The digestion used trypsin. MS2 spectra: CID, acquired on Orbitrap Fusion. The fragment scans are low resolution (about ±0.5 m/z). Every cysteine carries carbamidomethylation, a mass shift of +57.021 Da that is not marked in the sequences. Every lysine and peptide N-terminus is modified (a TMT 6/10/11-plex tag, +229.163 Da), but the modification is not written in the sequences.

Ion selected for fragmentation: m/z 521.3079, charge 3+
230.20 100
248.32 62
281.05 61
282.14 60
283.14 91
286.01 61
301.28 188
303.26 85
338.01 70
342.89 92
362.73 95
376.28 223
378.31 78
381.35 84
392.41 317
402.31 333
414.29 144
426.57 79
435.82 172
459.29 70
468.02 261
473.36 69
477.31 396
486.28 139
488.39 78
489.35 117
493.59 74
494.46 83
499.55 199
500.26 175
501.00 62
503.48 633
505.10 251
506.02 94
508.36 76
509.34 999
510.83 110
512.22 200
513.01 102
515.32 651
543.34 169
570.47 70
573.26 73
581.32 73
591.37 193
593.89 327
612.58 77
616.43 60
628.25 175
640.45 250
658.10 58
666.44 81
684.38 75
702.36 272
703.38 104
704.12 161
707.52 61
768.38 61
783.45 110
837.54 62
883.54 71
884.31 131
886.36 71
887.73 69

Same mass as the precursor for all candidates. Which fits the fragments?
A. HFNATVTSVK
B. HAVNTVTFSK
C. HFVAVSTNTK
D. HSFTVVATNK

Option: C; peptide: HFVAVSTNTK.

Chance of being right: 98%
Fragment annotation: 342.89: b4++ | 376.28: y1+ | 392.41: b5++ | 435.82: b6++ | 459.29: y2-H2O+ | 477.31: y2+ | 486.28: b7++ or a2+ | 515.32: p-H2O+++ | 543.34: b8++ | 573.26: y3-H2O+ | 591.37: y3+ | 593.89: b9++ | 666.44: b4-H2O+ | 684.38: b4+ | 783.45: b5+